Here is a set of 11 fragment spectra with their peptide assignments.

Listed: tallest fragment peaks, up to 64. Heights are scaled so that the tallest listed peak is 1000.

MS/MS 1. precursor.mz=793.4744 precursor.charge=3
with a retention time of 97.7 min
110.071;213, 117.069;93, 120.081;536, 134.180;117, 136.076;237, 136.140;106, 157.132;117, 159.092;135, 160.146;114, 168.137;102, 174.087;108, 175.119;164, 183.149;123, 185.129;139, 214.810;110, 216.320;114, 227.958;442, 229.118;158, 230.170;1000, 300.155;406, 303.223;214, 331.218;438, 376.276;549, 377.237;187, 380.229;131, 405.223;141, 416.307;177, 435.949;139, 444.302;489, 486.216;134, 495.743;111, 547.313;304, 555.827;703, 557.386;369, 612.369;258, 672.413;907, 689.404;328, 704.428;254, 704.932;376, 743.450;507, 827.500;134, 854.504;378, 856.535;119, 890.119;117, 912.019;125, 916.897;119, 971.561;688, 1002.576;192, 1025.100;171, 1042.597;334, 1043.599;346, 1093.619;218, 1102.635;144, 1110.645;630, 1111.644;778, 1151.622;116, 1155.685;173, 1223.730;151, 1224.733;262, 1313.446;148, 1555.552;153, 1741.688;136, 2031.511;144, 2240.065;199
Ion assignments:
m/z 157.132: AL-CO internal
m/z 185.129: AL internal
m/z 229.118: ID internal
m/z 230.170: tag ion
m/z 300.155: IDA internal
m/z 303.223: a1
m/z 331.218: b1
m/z 376.276: y1
m/z 416.307: a2
m/z 444.302: b2
m/z 547.313: y8-NH3++
m/z 555.827: y8++
m/z 557.386: b3
m/z 612.369: y9++
m/z 672.413: b4
m/z 689.404: y4
m/z 704.428: y11++
m/z 704.932: y11++ M+1
m/z 743.450: b5
m/z 827.500: y5-H2O
m/z 856.535: b6
m/z 971.561: b7
m/z 1042.597: b8
m/z 1043.599: b8 M+1
m/z 1093.619: y8-NH3
m/z 1110.645: y8
m/z 1111.644: y8 M+1
m/z 1155.685: b9
m/z 1223.730: y9
Proposed peptide: [TMT6plex]-TLIDALDAILPPARPTDK[TMT6plex] (very high)
Intensity explained: 65%; Cleavages seen: 12 of 17; Observed mass: 2377.401 Da

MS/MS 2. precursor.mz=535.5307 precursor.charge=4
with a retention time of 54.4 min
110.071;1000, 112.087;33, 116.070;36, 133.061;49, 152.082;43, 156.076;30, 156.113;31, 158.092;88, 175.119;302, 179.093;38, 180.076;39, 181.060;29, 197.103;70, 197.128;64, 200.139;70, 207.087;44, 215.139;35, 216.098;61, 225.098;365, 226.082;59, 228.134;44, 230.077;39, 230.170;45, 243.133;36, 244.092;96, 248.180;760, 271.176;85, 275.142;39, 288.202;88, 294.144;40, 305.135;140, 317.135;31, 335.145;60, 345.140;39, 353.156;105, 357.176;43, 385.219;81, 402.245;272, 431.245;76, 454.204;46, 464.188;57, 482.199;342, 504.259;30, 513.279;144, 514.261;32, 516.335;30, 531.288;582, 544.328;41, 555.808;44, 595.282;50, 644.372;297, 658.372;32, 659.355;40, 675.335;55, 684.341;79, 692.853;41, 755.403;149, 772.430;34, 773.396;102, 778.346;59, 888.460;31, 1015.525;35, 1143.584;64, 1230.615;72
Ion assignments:
m/z 110.071: imm. H
m/z 112.087: imm. R-NH3
m/z 158.092: y1-NH3
m/z 175.119: y1
m/z 200.139: LN-CO internal
m/z 215.139: EL-CO internal
m/z 216.098: SQ internal
m/z 228.134: LN internal
m/z 230.077: ND internal
m/z 230.170: tag ion
m/z 243.133: EL internal
m/z 244.092: DQ internal
m/z 271.176: y2-NH3
m/z 288.202: y2
m/z 345.140: SQE internal
m/z 357.176: ELN internal
m/z 385.219: y3-NH3
m/z 402.245: y3
m/z 504.259: b7-H2O++
m/z 513.279: y4-H2O
m/z 514.261: y4-NH3
m/z 531.288: y4
m/z 644.372: y5
m/z 675.335: b10-H2O++
m/z 684.341: b10++
m/z 755.403: y6-NH3
m/z 772.430: y6
Proposed peptide: [TMT6plex]-HSQELNSINDQLENLR (high)
Intensity explained: 54%; Cleavages seen: 6 of 15; Observed mass: 2138.094 Da

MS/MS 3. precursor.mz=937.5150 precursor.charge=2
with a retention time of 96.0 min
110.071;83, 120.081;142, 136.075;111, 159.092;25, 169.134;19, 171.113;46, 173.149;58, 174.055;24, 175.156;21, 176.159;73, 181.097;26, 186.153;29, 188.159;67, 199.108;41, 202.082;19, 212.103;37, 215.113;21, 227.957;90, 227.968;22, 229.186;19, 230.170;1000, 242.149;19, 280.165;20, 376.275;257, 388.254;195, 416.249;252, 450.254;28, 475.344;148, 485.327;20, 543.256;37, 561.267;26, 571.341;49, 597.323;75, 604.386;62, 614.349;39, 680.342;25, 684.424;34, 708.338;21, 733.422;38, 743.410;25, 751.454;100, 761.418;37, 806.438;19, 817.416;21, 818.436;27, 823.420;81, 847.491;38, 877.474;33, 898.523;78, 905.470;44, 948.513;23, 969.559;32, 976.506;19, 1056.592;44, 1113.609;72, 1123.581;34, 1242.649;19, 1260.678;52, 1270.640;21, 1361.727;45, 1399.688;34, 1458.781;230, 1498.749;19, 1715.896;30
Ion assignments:
m/z 120.081: imm. F
m/z 159.092: imm. W
m/z 171.113: PT-CO internal
m/z 181.097: PT-H2O internal
m/z 199.108: PT internal
m/z 230.170: tag ion
m/z 376.275: y1
m/z 388.254: a1
m/z 416.249: b1
m/z 475.344: y2
m/z 561.267: PTFGSA internal
m/z 604.386: y3
m/z 614.349: b3
m/z 733.422: a4
m/z 743.410: b4-H2O
m/z 751.454: y4
m/z 761.418: b4
m/z 818.436: b5
m/z 877.474: a6
m/z 898.523: y5
m/z 905.470: b6
m/z 948.513: a7
m/z 969.559: y6
m/z 976.506: b7
m/z 1056.592: y7
m/z 1113.609: y8
m/z 1123.581: b8
m/z 1242.649: a9
m/z 1260.678: y9
m/z 1270.640: b9
m/z 1361.727: y10
m/z 1399.688: b10
m/z 1458.781: y11
m/z 1498.749: b11
Proposed peptide: [TMT6plex]-WPTFGSAFFEVK[TMT6plex] (very high)
Intensity explained: 73%; Cleavages seen: 11 of 11; Observed mass: 1873.015 Da

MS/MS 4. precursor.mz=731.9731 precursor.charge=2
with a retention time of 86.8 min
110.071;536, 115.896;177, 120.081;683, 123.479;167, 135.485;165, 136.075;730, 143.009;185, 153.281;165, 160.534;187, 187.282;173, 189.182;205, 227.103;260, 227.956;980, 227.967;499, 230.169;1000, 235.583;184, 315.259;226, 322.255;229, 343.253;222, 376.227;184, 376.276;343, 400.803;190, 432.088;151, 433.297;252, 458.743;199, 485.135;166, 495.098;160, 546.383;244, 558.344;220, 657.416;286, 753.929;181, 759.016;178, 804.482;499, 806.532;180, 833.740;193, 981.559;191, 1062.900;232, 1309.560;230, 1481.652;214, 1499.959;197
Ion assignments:
m/z 120.081: imm. F
m/z 230.169: tag ion
m/z 315.259: a1
m/z 343.253: b1
m/z 376.276: y1
m/z 433.297: y2
m/z 546.383: y3
m/z 558.344: b3
m/z 657.416: b4
m/z 804.482: b5
m/z 806.532: y5
Proposed peptide: [TMT6plex]-LTNVFIIGK[TMT6plex] (very high)
Intensity explained: 36%; Cleavages seen: 7 of 8; Observed mass: 1461.932 Da

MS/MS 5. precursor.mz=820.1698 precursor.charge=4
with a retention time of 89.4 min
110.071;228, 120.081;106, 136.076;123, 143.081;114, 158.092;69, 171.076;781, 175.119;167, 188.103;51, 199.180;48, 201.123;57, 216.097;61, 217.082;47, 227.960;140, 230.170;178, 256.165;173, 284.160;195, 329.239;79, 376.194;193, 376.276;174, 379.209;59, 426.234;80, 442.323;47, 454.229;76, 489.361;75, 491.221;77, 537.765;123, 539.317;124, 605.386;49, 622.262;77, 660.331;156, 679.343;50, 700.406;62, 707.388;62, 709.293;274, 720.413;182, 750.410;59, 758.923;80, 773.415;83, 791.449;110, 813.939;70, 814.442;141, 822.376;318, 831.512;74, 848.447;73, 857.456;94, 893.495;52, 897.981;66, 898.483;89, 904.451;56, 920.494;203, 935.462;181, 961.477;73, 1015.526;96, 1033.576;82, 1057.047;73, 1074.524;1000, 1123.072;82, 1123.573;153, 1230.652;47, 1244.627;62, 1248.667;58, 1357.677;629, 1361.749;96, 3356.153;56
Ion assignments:
m/z 110.071: imm. H
m/z 136.076: imm. Y
m/z 158.092: y1-NH3
m/z 175.119: y1
m/z 230.170: tag ion
m/z 329.239: b1
m/z 376.194: y3
m/z 379.209: QIH internal
m/z 442.323: b2
m/z 491.221: y4
m/z 605.386: b3
m/z 622.262: y5
m/z 709.293: y6
m/z 720.413: b4
m/z 791.449: b5
m/z 813.939: b12++
m/z 822.376: y7
m/z 848.447: b13-H2O++
m/z 857.456: b13++
m/z 897.981: b14-H2O++
m/z 898.483: b14-NH3++
m/z 920.494: b6
m/z 935.462: y8
m/z 1033.576: b7
m/z 1230.652: b9-H2O
m/z 1248.667: b9
m/z 1361.749: b10
Proposed peptide: [TMT6plex]-VLYDAEISQIHQSVTDTNVILSMDNSR (very high)
Intensity explained: 37%; Cleavages seen: 18 of 26; Observed mass: 3276.650 Da

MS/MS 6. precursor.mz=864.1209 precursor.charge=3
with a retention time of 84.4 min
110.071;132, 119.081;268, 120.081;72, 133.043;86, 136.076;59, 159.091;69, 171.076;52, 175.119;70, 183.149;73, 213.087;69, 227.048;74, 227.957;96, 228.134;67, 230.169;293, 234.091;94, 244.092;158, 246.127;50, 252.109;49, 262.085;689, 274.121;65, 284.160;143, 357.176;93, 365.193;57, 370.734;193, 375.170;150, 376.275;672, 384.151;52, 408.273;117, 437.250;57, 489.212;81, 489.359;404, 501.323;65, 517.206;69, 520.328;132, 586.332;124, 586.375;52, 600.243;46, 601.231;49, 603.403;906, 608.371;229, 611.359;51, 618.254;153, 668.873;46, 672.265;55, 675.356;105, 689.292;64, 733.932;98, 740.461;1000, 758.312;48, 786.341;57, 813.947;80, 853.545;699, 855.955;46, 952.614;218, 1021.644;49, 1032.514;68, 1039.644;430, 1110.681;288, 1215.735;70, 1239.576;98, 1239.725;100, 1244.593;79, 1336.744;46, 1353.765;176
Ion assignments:
m/z 159.091: imm. W
m/z 175.119: y1
m/z 230.169: tag ion
m/z 408.273: b3++
m/z 501.323: b5++
m/z 608.371: b7++
m/z 675.356: y5
m/z 1032.514: y8
m/z 1215.735: b7
m/z 1244.593: y10
Proposed peptide: [TMT6plex]-K[TMT6plex]LDVSVDMPDELDLSNWR (high)
Intensity explained: 11%; Cleavages seen: 7 of 17; Observed mass: 2589.341 Da

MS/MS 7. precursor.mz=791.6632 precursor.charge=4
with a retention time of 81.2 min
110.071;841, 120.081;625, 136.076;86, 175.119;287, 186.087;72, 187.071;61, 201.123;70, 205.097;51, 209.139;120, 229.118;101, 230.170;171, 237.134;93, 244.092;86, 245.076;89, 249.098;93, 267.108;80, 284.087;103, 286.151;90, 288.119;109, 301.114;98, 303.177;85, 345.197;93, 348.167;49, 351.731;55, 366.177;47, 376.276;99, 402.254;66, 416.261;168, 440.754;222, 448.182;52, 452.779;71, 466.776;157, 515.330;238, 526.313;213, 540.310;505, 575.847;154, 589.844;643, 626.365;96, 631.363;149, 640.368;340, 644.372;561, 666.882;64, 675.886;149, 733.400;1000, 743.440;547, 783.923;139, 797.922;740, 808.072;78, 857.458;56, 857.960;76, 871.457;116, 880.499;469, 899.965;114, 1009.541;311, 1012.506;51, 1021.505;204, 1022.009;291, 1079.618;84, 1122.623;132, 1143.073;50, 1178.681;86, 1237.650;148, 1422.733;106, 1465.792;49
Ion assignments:
m/z 110.071: imm. H
m/z 120.081: imm. F
m/z 175.119: y1
m/z 186.087: GQ internal
m/z 187.071: AD internal
m/z 201.123: VT internal
m/z 205.097: FG internal
m/z 209.139: HV-CO internal
m/z 229.118: DL internal
m/z 230.170: tag ion
m/z 237.134: HV internal
m/z 244.092: QD internal
m/z 245.076: DE internal
m/z 249.098: EH-H2O internal
m/z 267.108: EH internal
m/z 286.151: y2-NH3
m/z 288.119: TAD internal
m/z 301.114: GQD internal
m/z 303.177: y2
m/z 345.197: b1
m/z 348.167: EHV-H2O internal
m/z 351.731: b2++
m/z 366.177: EHV internal
m/z 416.261: y3
m/z 440.754: y7++
m/z 448.182: FGQD internal
m/z 466.776: b4++
m/z 515.330: y4
m/z 540.310: b5++
m/z 589.844: b6++
m/z 626.365: y5-H2O
m/z 631.363: b7-H2O++
m/z 640.368: b7++
m/z 644.372: y5
m/z 666.882: b8-H2O++
m/z 675.886: b8++
m/z 733.400: b9++
m/z 743.440: y6
m/z 797.922: b10++
m/z 871.457: b11++
m/z 880.499: y7
m/z 899.965: b12++
m/z 1009.541: y8
m/z 1012.506: b14-H2O++
m/z 1021.505: b14++
m/z 1022.009: b14++ M+1
m/z 1079.618: b5
m/z 1122.623: y9
m/z 1178.681: b6
m/z 1237.650: y10
m/z 1422.733: y12
m/z 1465.792: b9
Proposed peptide: [TMT6plex]-DK[TMT6plex]ETFVTADEFGQDLEHVEVLQR (very high)
Intensity explained: 90%; Cleavages seen: 21 of 22; Observed mass: 3162.624 Da

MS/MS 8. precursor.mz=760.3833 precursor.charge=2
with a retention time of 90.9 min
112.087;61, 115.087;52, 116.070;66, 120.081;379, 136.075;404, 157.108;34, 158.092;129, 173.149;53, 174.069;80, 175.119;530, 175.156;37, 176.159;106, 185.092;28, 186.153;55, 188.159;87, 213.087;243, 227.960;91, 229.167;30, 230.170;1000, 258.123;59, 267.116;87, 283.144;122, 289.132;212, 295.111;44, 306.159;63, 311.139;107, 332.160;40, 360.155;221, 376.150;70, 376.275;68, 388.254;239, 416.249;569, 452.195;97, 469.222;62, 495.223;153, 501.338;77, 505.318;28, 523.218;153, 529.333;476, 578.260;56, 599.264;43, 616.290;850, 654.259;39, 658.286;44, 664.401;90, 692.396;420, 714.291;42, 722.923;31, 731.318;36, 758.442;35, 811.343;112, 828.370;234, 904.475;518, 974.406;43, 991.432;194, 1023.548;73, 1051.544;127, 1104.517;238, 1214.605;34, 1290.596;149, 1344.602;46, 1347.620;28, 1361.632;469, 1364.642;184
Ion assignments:
m/z 112.087: imm. R-NH3
m/z 120.081: imm. F
m/z 136.075: imm. Y
m/z 157.108: y1-H2O
m/z 158.092: y1-NH3
m/z 175.119: y1
m/z 185.092: PD-CO internal
m/z 213.087: PD internal
m/z 230.170: tag ion
m/z 267.116: YM-CO internal
m/z 283.144: FY-CO internal
m/z 289.132: y2-NH3
m/z 295.111: YM internal
m/z 306.159: y2
m/z 311.139: FY internal
m/z 360.155: PDF internal
m/z 376.150: YPD internal
m/z 388.254: a1
m/z 416.249: b1
m/z 452.195: y3-NH3
m/z 469.222: y3
m/z 501.338: a2
m/z 523.218: YPDF internal
m/z 529.333: b2
m/z 599.264: y4-NH3
m/z 616.290: y4
m/z 654.259: PDFYM internal
m/z 664.401: a3
m/z 692.396: b3
m/z 714.291: y5-NH3
m/z 731.318: y5
m/z 811.343: y6-NH3
m/z 828.370: y6
m/z 904.475: b5
m/z 974.406: y7-NH3
m/z 991.432: y7
m/z 1023.548: a6
m/z 1051.544: b6
m/z 1104.517: y8
m/z 1214.605: b7
Proposed peptide: [TMT6plex]-WLYPDFYMR (very high)
Intensity explained: 81%; Cleavages seen: 8 of 8; Observed mass: 1518.752 Da

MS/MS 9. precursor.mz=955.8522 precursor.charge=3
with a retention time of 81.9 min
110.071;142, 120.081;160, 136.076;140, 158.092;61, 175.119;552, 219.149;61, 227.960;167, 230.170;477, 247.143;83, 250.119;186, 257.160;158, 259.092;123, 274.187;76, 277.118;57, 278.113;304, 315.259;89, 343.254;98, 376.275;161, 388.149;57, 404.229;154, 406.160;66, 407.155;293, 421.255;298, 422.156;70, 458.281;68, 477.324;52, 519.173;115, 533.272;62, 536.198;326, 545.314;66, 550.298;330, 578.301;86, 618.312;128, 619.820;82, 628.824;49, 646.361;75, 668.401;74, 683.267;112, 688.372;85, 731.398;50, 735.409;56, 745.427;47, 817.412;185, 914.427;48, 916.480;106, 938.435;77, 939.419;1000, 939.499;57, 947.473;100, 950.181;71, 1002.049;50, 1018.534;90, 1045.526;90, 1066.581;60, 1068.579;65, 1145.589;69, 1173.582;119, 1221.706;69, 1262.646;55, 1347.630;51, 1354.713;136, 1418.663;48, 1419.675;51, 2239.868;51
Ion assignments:
m/z 230.170: tag ion
m/z 315.259: a1
m/z 343.254: b1
m/z 376.275: y1
m/z 477.324: y2
m/z 618.312: b3
m/z 731.398: b4
m/z 735.409: y4
m/z 947.473: b6
m/z 950.181: p-NH3+++
m/z 1221.706: y6
m/z 1347.630: b10
m/z 1418.663: b11
m/z 1419.675: b11 M+1
Proposed peptide: [TMT6plex]-IC[Carbamidomethyl]DITDEEAAAIIK[TMT6plex]EEETK[TMT6plex] (high)
Intensity explained: 18%; Cleavages seen: 10 of 18; Observed mass: 2864.535 Da

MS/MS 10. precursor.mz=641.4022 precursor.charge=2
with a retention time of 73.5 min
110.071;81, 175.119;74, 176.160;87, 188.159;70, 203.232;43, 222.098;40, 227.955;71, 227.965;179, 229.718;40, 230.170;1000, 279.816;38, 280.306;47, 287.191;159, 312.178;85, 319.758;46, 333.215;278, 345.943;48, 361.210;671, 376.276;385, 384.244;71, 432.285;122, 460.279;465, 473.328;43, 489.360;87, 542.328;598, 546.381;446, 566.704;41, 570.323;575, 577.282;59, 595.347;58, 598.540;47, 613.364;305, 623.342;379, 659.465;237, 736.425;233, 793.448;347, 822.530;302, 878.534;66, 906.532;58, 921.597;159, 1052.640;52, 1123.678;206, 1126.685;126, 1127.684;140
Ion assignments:
m/z 230.170: tag ion
m/z 333.215: a1
m/z 361.210: b1
m/z 376.276: y1
m/z 432.285: a2
m/z 460.279: b2
m/z 489.360: y2
m/z 546.381: y3
m/z 595.347: a3
m/z 623.342: b3
m/z 659.465: y4
m/z 736.425: b4
m/z 793.448: b5
m/z 822.530: y5
m/z 878.534: a6
m/z 906.532: b6
m/z 921.597: y6
Proposed peptide: [TMT6plex]-MVYLGIK[TMT6plex] (very high)
Intensity explained: 61%; Cleavages seen: 6 of 6; Observed mass: 1280.790 Da

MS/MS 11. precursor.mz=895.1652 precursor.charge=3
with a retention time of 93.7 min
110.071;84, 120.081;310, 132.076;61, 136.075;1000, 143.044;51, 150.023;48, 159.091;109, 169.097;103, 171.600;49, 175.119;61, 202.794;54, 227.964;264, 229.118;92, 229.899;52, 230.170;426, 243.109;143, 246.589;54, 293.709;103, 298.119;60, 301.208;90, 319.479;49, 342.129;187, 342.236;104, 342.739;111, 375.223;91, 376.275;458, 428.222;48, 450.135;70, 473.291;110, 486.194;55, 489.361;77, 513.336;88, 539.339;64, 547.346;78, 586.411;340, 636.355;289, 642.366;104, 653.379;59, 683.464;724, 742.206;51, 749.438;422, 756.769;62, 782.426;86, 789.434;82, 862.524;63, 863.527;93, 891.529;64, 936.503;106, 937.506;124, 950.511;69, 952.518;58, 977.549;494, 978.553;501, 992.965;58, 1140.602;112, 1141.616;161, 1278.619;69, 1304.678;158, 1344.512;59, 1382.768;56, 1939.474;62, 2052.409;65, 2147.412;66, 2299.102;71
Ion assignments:
m/z 136.075: imm. Y
m/z 229.118: LD internal
m/z 230.170: tag ion
m/z 243.109: NQ internal
m/z 293.709: y3++
m/z 301.208: b1
m/z 342.236: y4++
m/z 376.275: y1
m/z 473.291: b3
m/z 486.194: NQNE internal
m/z 489.361: y2
m/z 586.411: y3
m/z 636.355: b4
m/z 683.464: y4
m/z 749.438: b5
m/z 862.524: b6
m/z 977.549: b7
m/z 978.553: b7 M+1
m/z 1140.602: b8
Proposed peptide: [TMT6plex]-AATYLLDYYLVNQNEPPIK[TMT6plex] (very high)
Intensity explained: 59%; Cleavages seen: 11 of 18; Observed mass: 2682.474 Da

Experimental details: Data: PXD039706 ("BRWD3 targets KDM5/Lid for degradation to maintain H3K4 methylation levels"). The sample was sourced from Drosophila melanogaster. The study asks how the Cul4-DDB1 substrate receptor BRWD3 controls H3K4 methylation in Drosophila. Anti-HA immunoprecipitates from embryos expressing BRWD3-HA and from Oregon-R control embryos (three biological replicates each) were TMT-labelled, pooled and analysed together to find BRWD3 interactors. Recorded for this sample: material: embryos; time: 18-24 h after egg laying; extract: anti-HA immunoprecipitation; mixed conditions: BRWD3-HA IP and Oregon-R control IP, 3 replicates each. The protease here was trypsin. Spectra were recorded on Orbitrap Fusion using HCD fragmentation.